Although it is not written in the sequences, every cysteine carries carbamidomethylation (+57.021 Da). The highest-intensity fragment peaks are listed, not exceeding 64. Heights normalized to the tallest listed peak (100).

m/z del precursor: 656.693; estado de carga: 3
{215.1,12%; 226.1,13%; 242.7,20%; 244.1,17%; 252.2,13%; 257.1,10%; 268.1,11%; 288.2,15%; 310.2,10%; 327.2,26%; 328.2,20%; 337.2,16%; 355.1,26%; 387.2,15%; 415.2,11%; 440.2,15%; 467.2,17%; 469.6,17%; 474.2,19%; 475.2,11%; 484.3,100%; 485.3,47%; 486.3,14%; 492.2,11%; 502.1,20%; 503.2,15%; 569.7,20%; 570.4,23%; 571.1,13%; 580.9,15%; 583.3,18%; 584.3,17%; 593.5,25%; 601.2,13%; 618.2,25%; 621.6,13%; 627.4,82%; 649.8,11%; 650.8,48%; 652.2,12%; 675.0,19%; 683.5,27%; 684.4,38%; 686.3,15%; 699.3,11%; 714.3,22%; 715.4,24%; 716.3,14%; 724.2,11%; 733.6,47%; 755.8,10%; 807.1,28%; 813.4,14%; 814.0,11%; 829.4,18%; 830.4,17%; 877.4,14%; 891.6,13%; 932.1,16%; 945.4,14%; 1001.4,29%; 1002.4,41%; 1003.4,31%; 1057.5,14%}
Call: ENVDLVIKEELGHVFAR (confidence 90%)
Modified residues: none
Elemental formula: C88H142N24O27
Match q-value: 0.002
Annotation:
b2-H2O+	226.1
b2+	244.1
b4-H2O+	440.2
y4+	492.2
b5+	571.1
y10++	593.5
y11++	649.8
prec-H2O+++	650.8
y6+	686.3
y12++	699.3
y14++	813.4
y9+	1057.5

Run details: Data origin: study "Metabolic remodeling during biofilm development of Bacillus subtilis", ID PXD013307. The sample material stems from Bacillus subtilis subsp. subtilis NCIB 3610 = ATCC 6051 = DSM 10. Sample conditions: strain: NCIB 3610; material: pellicle biofilm cells; time: 28 h. Digested with trypsin. Spectra were acquired by HCD fragmentation. Fragment tolerance: 0.5 m/z.